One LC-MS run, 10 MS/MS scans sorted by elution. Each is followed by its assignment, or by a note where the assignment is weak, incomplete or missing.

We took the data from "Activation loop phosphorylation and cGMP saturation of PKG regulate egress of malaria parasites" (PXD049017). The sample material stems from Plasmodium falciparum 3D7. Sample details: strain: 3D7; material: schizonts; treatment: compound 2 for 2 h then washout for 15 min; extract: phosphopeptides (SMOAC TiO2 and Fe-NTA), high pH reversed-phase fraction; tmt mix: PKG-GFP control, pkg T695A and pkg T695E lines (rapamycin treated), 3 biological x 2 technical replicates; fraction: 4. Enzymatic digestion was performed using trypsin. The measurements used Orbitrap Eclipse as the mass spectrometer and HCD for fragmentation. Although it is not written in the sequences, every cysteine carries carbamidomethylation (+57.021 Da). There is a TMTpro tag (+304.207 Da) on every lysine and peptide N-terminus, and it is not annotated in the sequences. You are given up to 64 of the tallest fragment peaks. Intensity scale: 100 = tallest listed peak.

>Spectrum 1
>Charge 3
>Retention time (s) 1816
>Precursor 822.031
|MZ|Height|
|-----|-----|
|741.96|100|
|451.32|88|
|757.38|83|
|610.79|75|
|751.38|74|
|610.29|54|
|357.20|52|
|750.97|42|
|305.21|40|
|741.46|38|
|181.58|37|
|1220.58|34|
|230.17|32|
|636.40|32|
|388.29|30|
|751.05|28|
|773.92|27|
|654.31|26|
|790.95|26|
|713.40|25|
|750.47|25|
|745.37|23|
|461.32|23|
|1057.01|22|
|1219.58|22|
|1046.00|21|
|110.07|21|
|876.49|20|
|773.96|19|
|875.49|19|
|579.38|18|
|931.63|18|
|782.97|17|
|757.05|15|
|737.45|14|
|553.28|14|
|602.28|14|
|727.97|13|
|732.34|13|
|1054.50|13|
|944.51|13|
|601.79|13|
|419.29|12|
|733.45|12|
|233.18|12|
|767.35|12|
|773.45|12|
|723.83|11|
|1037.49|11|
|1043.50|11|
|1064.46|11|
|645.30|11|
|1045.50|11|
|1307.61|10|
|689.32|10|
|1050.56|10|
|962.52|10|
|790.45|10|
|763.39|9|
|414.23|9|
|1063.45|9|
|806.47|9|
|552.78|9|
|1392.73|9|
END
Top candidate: RHDNYNDSSS[+79.9663]S[+79.9663]TGQK 0.40 or RHDNYNDSS[+79.9663]SS[+79.9663]TGQK 0.20 or RHDNYNDS[+79.9663]SSS[+79.9663]TGQK 0.15 or RHDNYNDSS[+79.9663]S[+79.9663]STGQK 0.10
These differ only in where the modification sits.
Protein match: Sphingomyelin phosphodiesterase (PF3D7_1238600, Q8I537)
What each peak is, assuming the first: 451.32 -> y1, 579.38 -> y2, 636.40 -> y3, 737.45 -> y4, 461.32 -> b1, 713.40 -> b3, 357.20 -> b3^2+, 414.23 -> b4^2+, 552.78 -> b6^2+, 1219.58 -> b7, 610.29 -> b7^2+, 806.47 -> y5-98, 601.79 -> b7-17^2+, 110.07 -> imm H, 305.21 -> whole tag, 602.28 -> b7-17^2+ iso1, 610.79 -> b7^2+ iso1

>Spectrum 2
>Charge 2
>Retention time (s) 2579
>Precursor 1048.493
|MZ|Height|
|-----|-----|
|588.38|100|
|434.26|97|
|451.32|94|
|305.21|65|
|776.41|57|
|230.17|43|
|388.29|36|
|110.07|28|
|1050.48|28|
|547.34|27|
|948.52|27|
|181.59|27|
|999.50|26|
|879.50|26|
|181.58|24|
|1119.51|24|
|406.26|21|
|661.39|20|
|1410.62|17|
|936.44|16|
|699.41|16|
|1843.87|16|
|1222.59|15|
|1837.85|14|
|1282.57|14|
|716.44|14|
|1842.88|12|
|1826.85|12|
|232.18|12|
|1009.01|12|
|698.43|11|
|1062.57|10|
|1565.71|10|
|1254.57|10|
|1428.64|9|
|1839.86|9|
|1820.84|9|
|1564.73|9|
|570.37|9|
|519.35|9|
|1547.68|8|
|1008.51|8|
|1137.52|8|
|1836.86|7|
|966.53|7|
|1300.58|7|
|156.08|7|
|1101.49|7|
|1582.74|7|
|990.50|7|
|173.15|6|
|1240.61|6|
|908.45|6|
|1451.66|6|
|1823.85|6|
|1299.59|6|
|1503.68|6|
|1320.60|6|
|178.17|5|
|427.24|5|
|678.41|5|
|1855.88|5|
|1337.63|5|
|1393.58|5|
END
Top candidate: ELNDCNS[+79.9663]YQHK 0.99
Elemental formula: C73[13C]14H137N20[15N]4O31PS
Protein match: WD repeat-containing protein (PF3D7_0606600, C6KSR4)
What each peak is: 451.32 -> y1, 588.38 -> y2, 716.44 -> y3, 879.50 -> y4, 434.26 -> b1, 547.34 -> b2, 661.39 -> b3, 776.41 -> b4, 936.44 -> b5, 1050.48 -> b6, 570.37 -> y2-18, 698.43 -> y3-18, 699.41 -> y3-17, 948.52 -> y5-98, 1062.57 -> y6-98, 1222.59 -> y7-98, 1337.63 -> y8-98, 1451.66 -> y9-98, 1119.51 -> b7-98, 1282.57 -> b8-98, 1410.62 -> b9-98, 1547.68 -> b10-98, 406.26 -> a1, 519.35 -> a2, 908.45 -> a5, 999.50 -> precursor-98^2+, 110.07 -> imm H, 305.21 -> whole tag

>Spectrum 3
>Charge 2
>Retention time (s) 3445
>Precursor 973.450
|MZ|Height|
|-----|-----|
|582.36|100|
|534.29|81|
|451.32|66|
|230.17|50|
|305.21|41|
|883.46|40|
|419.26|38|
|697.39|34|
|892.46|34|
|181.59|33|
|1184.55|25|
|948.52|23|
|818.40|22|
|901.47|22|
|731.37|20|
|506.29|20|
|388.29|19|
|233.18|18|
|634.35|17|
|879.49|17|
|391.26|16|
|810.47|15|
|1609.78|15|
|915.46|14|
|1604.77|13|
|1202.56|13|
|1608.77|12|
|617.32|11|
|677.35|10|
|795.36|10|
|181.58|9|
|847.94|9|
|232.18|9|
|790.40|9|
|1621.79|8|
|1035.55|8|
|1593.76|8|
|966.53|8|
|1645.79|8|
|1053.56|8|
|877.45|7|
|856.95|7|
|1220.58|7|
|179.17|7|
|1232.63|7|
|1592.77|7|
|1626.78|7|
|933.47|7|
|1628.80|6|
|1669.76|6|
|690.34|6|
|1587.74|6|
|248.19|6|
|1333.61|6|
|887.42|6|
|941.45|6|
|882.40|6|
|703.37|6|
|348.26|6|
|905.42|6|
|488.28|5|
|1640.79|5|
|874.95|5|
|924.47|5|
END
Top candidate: NDM[+15.9949]NSSS[+79.9663]LDMK 0.85 or NDM[+15.9949]NSS[+79.9663]SLDMK 0.15
These differ only in where the modification sits.
Elemental formula: C63[13C]14H131N16[15N]4O31PS2
Protein match: Exportin-1, putative (PF3D7_0302900, O77312)
What each peak is, assuming the first: 451.32 -> y1, 582.36 -> y2, 697.39 -> y3, 810.47 -> y4, 419.26 -> b1, 534.29 -> b2, 795.36 -> b4, 882.40 -> b5, 879.49 -> y5-98, 966.53 -> y6-98, 1053.56 -> y7-98, 617.32 -> b3-64, 731.37 -> b4-64, 818.40 -> b5-64, 905.42 -> b6-64, 391.26 -> a1, 506.29 -> a2, 924.47 -> precursor-98^2+, 941.45 -> precursor-64^2+, 305.21 -> whole tag

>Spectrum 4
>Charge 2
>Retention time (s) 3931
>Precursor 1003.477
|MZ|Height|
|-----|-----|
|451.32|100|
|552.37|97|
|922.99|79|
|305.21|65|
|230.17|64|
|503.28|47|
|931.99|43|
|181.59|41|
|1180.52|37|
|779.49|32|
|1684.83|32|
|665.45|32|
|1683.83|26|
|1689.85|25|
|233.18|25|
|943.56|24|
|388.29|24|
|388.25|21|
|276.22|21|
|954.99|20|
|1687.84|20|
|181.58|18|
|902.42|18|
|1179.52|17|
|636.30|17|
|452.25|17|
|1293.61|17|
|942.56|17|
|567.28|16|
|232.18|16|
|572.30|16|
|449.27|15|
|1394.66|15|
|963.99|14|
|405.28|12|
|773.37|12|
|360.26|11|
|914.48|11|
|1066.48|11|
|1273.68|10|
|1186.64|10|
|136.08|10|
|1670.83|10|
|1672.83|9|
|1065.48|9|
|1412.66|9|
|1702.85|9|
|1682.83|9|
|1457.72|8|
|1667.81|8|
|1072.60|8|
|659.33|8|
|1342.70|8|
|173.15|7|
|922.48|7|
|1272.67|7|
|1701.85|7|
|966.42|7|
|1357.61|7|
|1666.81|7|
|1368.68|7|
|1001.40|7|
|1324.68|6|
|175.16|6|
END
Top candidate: M[+15.9949]DS[+79.9663]SNEYNITK 0.98
Elemental formula: C69[13C]14H135N16[15N]4O32PS
Protein match: Uncharacterized protein (PF3D7_1327300, A0A5K1K8E0)
What each peak is: 451.32 -> y1, 552.37 -> y2, 665.45 -> y3, 779.49 -> y4, 942.56 -> y5, 1272.67 -> y8, 452.25 -> b1, 567.28 -> b2, 503.28 -> b2-64, 636.30 -> b3-98, 966.42 -> b6-98, 136.08 -> imm Y, 305.21 -> whole tag, 1273.68 -> y8 iso1

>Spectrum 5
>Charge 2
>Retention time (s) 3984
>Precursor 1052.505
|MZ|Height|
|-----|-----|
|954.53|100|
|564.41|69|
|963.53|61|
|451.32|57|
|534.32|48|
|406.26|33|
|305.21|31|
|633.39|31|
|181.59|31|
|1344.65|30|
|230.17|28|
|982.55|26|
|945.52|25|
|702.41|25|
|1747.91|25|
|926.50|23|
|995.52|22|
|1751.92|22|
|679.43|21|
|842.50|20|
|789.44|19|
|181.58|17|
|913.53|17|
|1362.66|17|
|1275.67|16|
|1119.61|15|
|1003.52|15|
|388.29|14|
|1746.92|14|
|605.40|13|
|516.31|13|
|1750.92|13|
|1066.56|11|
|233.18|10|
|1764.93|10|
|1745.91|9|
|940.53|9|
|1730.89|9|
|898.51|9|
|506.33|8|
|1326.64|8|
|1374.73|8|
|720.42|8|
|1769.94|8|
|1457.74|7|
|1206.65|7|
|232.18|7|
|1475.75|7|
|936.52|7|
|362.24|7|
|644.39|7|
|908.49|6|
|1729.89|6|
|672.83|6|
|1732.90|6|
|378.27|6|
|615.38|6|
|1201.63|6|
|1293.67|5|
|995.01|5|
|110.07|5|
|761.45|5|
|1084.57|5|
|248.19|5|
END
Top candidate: TQVS[+79.9663]SHS[+79.9663]AYDLK 0.50 or TQVSS[+79.9663]HS[+79.9663]AYDLK 0.50
These differ only in where the modification sits.
Protein match: Trophozoite stage antigen (PF3D7_0318700, Q9NDU5)
What each peak is, assuming the first: 451.32 -> y1, 564.41 -> y2, 679.43 -> y3, 842.50 -> y4, 913.53 -> y5, 406.26 -> b1, 534.32 -> b2, 633.39 -> b3, 982.55 -> y6-98, 1119.61 -> y7-98, 1206.65 -> y8-98, 516.31 -> b2-18, 615.38 -> b3-18, 702.41 -> b4-98, 789.44 -> b5-98, 926.50 -> b6-98, 378.27 -> a1, 506.33 -> a2, 605.40 -> a3, 1003.52 -> precursor-98^2+, 110.07 -> imm H, 305.21 -> whole tag

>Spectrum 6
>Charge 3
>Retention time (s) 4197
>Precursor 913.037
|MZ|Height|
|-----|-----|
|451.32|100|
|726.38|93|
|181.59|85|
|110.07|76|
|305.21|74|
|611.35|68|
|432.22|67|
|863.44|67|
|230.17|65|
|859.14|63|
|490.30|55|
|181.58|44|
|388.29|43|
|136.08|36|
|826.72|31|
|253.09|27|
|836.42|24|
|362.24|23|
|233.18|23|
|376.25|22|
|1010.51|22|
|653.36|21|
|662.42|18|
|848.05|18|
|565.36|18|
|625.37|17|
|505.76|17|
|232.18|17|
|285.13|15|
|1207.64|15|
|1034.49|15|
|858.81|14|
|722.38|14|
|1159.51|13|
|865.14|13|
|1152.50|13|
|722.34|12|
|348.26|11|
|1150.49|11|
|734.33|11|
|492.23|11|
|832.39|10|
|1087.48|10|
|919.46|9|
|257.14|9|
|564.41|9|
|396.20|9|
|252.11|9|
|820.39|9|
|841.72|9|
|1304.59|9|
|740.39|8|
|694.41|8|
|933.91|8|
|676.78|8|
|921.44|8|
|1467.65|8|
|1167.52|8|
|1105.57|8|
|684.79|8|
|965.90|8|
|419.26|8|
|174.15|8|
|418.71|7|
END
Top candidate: GQYS[+79.9663]NM[+15.9949]DS[+79.9663]SNYFHDCK 0.50 or GQYS[+79.9663]NM[+15.9949]DSS[+79.9663]NYFHDCK 0.45
These differ only in where the modification sits.
Protein match: choline-phosphate cytidylyltransferase (PF3D7_1316600, Q8IEE9)
What each peak is, assuming the first: 451.32 -> y1, 611.35 -> y2, 726.38 -> y3, 863.44 -> y4, 432.22 -> y4^2+, 1010.51 -> y5, 505.76 -> y5^2+, 362.24 -> b1, 490.30 -> b2, 653.36 -> b3, 722.34 -> y9-98^2+, 722.38 -> b4-98, 836.42 -> b5-98, 625.37 -> a3, 253.09 -> HD internal, 257.14 -> FH-28 internal, 285.13 -> FH internal, 110.07 -> imm H, 136.08 -> imm Y, 305.21 -> whole tag

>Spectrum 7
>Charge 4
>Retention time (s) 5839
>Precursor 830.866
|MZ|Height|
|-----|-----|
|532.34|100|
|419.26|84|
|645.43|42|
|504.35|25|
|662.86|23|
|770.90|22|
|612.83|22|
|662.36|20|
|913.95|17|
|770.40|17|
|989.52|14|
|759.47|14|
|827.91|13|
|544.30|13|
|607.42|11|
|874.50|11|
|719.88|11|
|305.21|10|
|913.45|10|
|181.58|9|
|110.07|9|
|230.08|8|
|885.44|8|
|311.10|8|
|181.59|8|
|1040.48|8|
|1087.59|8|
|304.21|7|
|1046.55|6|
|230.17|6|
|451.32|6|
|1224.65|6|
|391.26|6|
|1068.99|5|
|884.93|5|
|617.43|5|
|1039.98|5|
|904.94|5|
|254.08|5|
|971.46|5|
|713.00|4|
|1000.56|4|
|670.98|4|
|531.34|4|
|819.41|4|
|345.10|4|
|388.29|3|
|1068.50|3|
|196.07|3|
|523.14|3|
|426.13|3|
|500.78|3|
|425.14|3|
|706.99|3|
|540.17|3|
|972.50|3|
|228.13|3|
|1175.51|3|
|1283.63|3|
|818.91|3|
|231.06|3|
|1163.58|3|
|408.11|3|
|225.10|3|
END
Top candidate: NILNDDGS[+79.9663]S[+79.9663]DGNDTDVHSMFDRK 0.99
Elemental formula: C118[13C]14H210N34[15N]4O55P2S
Protein match: cAMP-dependent protein kinase regulatory subunit (PF3D7_1223100, Q7KQK0)
What each peak is: 451.32 -> y1, 607.42 -> y2, 304.21 -> y2^2+, 1000.56 -> y5, 500.78 -> y5^2+, 1087.59 -> y6, 544.30 -> y6^2+, 1224.65 -> y7, 612.83 -> y7^2+, 662.36 -> y8^2+, 719.88 -> y9^2+, 770.40 -> y10^2+, 827.91 -> y11^2+, 884.93 -> y12^2+, 913.45 -> y13^2+, 419.26 -> b1, 532.34 -> b2, 645.43 -> b3, 759.47 -> b4, 874.50 -> b5, 989.52 -> b6, 1046.55 -> b7, 818.91 -> y11-18^2+, 819.41 -> y11-17^2+, 904.94 -> y13-17^2+, 972.50 -> b6-17, 391.26 -> a1, 504.35 -> a2, 617.43 -> a3, 225.10 -> HS internal, 228.13 -> LN internal, 230.08 -> ND internal, 231.06 -> DD internal, 345.10 -> NDD internal, 110.07 -> imm H, 305.21 -> whole tag, 662.86 -> y8^2+ iso1, 770.90 -> y10^2+ iso1, 885.44 -> y12^2+ iso1, 913.95 -> y13^2+ iso1

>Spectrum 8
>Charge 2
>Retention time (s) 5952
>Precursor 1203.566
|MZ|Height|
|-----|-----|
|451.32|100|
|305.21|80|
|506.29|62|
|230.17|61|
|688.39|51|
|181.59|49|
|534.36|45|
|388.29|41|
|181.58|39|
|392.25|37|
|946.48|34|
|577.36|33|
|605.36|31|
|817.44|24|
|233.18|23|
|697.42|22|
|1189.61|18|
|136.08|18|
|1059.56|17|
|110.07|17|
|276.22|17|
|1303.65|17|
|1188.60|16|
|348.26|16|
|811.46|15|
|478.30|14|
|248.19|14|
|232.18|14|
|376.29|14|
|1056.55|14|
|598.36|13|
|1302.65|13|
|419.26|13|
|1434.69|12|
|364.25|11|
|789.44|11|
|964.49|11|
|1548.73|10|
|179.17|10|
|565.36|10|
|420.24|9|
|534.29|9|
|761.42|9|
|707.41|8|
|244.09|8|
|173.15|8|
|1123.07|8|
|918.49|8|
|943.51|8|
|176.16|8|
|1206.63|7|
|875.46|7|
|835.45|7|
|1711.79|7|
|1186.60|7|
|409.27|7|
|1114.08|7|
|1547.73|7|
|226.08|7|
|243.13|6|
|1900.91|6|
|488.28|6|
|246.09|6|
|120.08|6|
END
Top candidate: SNVT[+79.9663]EELENMNYM[+15.9949]K 0.99
Elemental formula: C86[13C]14H163N20[15N]4O37PS2
Protein match: Myosin E, putative (PF3D7_0613900, C6KSY1)
What each peak is: 451.32 -> y1, 598.36 -> y2, 761.42 -> y3, 875.46 -> y4, 392.25 -> b1, 506.29 -> b2, 605.36 -> b3, 534.36 -> y2-64, 697.42 -> y3-64, 811.46 -> y4-64, 1056.55 -> y6-64, 488.28 -> b2-18, 688.39 -> b4-98, 817.44 -> b5-98, 946.48 -> b6-98, 1059.56 -> b7-98, 1188.60 -> b8-98, 1302.65 -> b9-98, 1547.73 -> b11-98, 364.25 -> a1, 478.30 -> a2, 577.36 -> a3, 226.08 -> EN-18 internal, 243.13 -> EL internal, 244.09 -> EN internal, 246.09 -> NM internal, 136.08 -> imm Y, 305.21 -> whole tag, 1189.61 -> b8-98 iso1, 1303.65 -> b9-98 iso1, 1548.73 -> b11-98 iso1

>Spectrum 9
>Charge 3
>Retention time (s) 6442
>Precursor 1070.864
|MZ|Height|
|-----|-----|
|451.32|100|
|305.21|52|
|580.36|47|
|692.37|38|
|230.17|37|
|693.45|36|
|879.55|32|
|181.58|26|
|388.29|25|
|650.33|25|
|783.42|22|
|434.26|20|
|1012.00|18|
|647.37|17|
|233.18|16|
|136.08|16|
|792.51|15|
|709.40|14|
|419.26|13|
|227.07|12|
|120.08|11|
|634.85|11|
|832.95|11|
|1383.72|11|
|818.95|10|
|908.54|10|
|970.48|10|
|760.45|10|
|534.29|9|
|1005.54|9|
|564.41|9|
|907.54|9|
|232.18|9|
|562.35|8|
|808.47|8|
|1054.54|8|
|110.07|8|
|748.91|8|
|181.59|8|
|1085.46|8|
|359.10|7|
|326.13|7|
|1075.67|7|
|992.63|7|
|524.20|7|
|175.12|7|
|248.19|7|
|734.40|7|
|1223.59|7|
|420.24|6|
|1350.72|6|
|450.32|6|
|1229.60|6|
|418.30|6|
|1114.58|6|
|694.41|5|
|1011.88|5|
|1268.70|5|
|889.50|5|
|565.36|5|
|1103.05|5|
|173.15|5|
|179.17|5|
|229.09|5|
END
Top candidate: ETDKADDIS[+79.9663]VCDT[+79.9663]ISVIEK 0.99
Elemental formula: C112[13C]21H225N25[15N]6O52P2S
Protein match: Polyadenylate-binding protein-interacting protein 1, putative (PF3D7_1107300, Q8IIS9)
What each peak is: 451.32 -> y1, 580.36 -> y2, 693.45 -> y3, 792.51 -> y4, 879.55 -> y5, 992.63 -> y6, 434.26 -> b1, 650.33 -> b3, 1268.70 -> b6, 634.85 -> b6^2+, 1383.72 -> b7, 692.37 -> b7^2+, 748.91 -> b8^2+, 562.35 -> y2-18, 1075.67 -> y7-98, 1350.72 -> y9-98, 783.42 -> b9-98^2+, 832.95 -> b10-98^2+, 970.48 -> b12-98^2+, 734.40 -> DKAD internal, 305.21 -> whole tag

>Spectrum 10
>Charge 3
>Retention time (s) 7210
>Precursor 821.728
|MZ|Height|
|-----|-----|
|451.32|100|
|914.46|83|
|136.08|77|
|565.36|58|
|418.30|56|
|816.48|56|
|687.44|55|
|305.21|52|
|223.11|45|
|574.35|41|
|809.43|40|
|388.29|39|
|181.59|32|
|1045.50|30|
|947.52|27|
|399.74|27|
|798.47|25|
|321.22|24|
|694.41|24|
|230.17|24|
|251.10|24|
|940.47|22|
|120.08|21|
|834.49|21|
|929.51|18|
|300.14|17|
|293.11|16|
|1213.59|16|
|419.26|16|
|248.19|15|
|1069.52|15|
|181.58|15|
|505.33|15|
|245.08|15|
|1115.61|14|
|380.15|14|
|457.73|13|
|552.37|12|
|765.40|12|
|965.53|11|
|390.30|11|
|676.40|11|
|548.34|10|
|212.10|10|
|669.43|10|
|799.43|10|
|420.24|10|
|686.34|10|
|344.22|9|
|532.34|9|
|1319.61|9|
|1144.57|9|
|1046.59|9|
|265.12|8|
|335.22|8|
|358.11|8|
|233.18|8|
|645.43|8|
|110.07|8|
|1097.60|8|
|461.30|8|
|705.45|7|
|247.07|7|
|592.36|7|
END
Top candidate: ISS[+79.9663]IEMVSYEMDENK 0.98
Elemental formula: C90[13C]14H170N19[15N]4O38PS2
Protein match: glutamate--cysteine ligase (PF3D7_0918900, Q8I2W4)
What each peak is: 451.32 -> y1, 565.36 -> y2, 694.41 -> y3, 809.43 -> y4, 940.47 -> y5, 1069.52 -> y6, 1319.61 -> y8, 418.30 -> b1, 505.33 -> b2, 914.46 -> b5, 1045.50 -> b6, 1144.57 -> b7, 548.34 -> y2-17, 676.40 -> y3-18, 574.35 -> b3-98, 687.44 -> b4-98, 816.48 -> b5-98, 947.52 -> b6-98, 1046.59 -> b7-98, 1213.59 -> b8-18, 390.30 -> a1, 223.11 -> SY-28 internal, 245.08 -> DE internal, 247.07 -> MD internal, 251.10 -> SY internal, 265.12 -> YE-28 internal, 293.11 -> YE internal, 380.15 -> SYE internal, 136.08 -> imm Y, 305.21 -> whole tag